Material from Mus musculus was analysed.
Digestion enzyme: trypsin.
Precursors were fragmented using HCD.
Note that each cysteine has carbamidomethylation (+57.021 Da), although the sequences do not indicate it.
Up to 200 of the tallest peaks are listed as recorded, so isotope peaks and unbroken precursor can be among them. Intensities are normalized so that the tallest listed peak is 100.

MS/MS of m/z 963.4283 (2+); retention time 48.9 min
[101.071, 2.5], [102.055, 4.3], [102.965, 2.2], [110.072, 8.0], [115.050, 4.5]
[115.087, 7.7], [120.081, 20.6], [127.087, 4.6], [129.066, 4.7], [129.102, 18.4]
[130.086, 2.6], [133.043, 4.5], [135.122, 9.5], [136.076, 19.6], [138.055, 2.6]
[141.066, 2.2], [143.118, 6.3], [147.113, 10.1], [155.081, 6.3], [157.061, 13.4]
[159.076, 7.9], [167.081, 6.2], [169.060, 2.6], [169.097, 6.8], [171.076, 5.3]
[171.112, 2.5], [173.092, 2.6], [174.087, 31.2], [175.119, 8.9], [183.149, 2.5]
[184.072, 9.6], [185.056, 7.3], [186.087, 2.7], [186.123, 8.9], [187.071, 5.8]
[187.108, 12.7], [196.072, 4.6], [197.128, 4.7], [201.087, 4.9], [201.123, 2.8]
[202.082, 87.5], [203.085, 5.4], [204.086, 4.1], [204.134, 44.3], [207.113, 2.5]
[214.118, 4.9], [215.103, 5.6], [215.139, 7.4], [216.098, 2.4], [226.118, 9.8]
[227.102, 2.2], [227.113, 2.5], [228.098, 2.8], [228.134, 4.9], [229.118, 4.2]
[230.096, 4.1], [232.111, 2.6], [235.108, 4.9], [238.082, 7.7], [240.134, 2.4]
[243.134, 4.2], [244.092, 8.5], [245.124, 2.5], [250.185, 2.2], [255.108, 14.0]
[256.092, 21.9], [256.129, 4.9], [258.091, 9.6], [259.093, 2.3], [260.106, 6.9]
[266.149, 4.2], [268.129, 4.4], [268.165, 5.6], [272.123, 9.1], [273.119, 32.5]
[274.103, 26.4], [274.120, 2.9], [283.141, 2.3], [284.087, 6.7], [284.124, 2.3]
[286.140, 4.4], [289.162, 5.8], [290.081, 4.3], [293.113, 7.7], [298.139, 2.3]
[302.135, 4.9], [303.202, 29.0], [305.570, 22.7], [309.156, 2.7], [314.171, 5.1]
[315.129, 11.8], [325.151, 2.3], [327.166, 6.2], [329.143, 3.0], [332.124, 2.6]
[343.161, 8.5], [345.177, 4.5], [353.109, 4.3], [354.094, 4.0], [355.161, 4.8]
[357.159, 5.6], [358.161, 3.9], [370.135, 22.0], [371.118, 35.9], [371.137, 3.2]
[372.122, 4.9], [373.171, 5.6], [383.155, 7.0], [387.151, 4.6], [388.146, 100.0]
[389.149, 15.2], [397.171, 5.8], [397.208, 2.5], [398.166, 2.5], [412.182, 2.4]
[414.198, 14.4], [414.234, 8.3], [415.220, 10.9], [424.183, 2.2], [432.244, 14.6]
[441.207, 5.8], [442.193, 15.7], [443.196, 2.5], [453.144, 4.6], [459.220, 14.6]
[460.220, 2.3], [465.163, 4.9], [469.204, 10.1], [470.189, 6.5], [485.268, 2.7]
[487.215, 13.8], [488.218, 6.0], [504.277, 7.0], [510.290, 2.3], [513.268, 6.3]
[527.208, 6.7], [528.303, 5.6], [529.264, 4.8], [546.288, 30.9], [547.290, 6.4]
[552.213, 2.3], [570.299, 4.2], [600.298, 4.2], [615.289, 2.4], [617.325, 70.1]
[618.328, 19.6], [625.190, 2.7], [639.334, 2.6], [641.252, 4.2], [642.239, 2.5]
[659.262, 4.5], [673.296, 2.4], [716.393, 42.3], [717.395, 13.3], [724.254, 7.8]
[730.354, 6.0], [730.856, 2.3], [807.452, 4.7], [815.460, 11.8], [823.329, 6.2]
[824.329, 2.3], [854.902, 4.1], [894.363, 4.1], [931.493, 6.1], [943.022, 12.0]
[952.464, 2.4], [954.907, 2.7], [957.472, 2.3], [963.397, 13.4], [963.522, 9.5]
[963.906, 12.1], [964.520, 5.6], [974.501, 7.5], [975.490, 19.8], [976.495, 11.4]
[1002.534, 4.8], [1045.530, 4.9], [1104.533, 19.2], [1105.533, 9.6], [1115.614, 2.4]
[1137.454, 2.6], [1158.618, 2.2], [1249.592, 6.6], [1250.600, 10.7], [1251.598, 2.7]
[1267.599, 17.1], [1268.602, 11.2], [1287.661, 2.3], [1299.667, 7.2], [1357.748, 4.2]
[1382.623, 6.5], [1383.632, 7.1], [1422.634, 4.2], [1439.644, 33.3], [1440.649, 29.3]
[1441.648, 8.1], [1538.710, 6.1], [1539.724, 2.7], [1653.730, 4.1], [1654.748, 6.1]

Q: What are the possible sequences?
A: NSADVGDYECVVANEVGK (secure)

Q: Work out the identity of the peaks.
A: 102.055 imm. E | 129.102 y1-H2O | 130.086 y1-NH3 | 133.043 imm. C(cam) | 136.076 imm. Y | 141.066 int(SA-H2O) | 143.118 int(VA-CO) | 147.113 y1 | 159.076 int(SA) | 171.112 int(VA) | 174.087 a2 | 184.072 b2-H2O | 185.056 b2-NH3 | 186.087 int(AN) | 186.123 y2-H2O | 187.071 int(AD) | 187.108 y2-NH3 | 201.123 int(EV-CO) | 202.082 b2 | 203.085 b2 isotope | 204.134 y2 | 215.103 int(DV) | 216.098 int(NE-CO) | 229.118 int(EV) | 232.111 int(CV-CO) | 244.092 int(NE) | 245.124 a3 | 255.108 b3-H2O | 256.092 b3-NH3 | 260.106 int(CV) | 272.123 int(DVG) | 273.119 b3 | 274.103 int(SAD) | 274.120 b3 isotope | 286.140 int(ADV) | 290.081 int(EC) | 293.113 int(YE) | 303.202 y3 | 315.129 int(ANE) | 325.151 int(NEV-H2O) | 343.161 int(NEV) | 370.135 b4-H2O | 371.118 b4-NH3 | 371.137 int(ECV-H2O) | 372.122 b4-NH3 isotope | 373.171 int(SADV) | 387.151 int(DVGD) | 388.146 b4 | 389.149 int(ECV) | 414.198 int(VANE) | 414.234 y4-H2O | 415.220 y4-NH3 | 432.244 y4 | 453.144 int(YEC) | 459.220 a5 | 460.220 a5 isotope | 465.163 int(GDYE) | 469.204 b5-H2O | 470.189 b5-NH3 | 487.215 b5 | 488.218 int(ECVV) | 527.208 b6-NH3 | 529.264 y5-NH3 | 546.288 y5 | 547.290 y5 isotope | 552.213 int(YECV) | 600.298 y6-NH3 | 617.325 y6 | 618.328 y6 isotope | 641.252 b7-H2O | 642.239 b7-NH3 | 659.262 b7 | 716.393 y7 | 717.395 y7 isotope | 815.460 y8 | 954.907 prec-NH3++ | 957.472 y9-H2O | 975.490 y9 | 976.495 y9 isotope | 1104.533 y10 | 1105.533 y10 isotope | 1249.592 y11-H2O | 1267.599 y11 | 1268.602 y11 isotope | 1382.623 y12 | 1383.632 y12 isotope | 1439.644 y13 | 1440.649 y13 isotope | 1441.648 y13 2nd isotope | 1538.710 y14 | 1539.724 y14 isotope | 1653.730 y15

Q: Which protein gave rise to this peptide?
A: Titin (Ttn, A2ASS6), residues 4782 to 4799.

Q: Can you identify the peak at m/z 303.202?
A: The annotation at m/z 303.202 is y3, which stands for the last 3 residues (VGK), charge 1+.

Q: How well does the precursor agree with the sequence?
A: Using the theoretical m/z of 963.4309, one obtains an error of -2.7 ppm.